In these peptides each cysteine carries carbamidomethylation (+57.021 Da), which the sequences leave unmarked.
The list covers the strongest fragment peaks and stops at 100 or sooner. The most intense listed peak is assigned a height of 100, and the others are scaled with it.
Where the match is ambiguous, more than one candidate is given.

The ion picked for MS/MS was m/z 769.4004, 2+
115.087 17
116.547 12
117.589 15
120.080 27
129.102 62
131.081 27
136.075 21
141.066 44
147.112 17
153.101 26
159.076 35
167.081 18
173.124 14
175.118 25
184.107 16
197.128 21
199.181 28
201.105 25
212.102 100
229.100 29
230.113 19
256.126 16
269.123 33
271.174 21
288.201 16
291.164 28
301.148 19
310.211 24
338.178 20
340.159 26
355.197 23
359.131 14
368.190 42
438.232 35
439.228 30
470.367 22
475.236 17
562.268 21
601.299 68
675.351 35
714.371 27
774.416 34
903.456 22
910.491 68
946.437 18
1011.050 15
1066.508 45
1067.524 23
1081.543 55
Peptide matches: {"GTAAGVGNPVIYFGSK": "99%"}
PTMs: none
Monoisotopic mass: 1536.7936 Da
Precursor mass error: -4.8 ppm
Share of listed intensity explained: 55%
Protein match: Phosphoribosylformylglycinamidine synthase subunit PurL (purL, A0A0K2G9U4)
Taxon: Nitrospira moscoviensis
Peak labels: 147.112 (y1 +K) | 291.164 (y3 +GS) | 438.232 (y4 +F) | 601.299 (y5 +Y) | 714.371 (y6 +I) | 910.491 (y8 +PV) | 159.076 (b2 +GT) | 230.113 (b3 +A) | 301.148 (b4 +A) | 129.102 (y1-H2O) | 141.066 (b2-H2O) | 212.102 (b3-H2O) | 340.159 (b5-H2O) | 439.228 (b6-H2O) | 131.081 (a2) | 197.128 (internal PV) | 269.123 (internal GNP) | 310.211 (internal PVI) | 368.190 (internal VGNP) | 120.080 (Imm-F) | 136.075 (Imm-Y)
Likely interfering peptide: TGSPMYEVLSHYR (2+), giving 175.118 (y1) | 338.178 (y2) | 475.236 (y3) | 562.268 (y4) | 675.351 (y5) | 774.416 (y6)

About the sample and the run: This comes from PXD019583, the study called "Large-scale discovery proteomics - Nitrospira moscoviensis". Derived from Nitrospira moscoviensis. Sample details: run type: fraction series; strain: M-1; genome: NZ_CP011801.1; material: cells; medium: NOB mineral salts medium with nitrite; setting: membrane bioreactor, steady state; extract: soluble protein fraction, high pH reversed-phase fractionated; fraction: high pH fraction 5. Proteins were proteolysed with trypsin. The measurements were made on Q Exactive.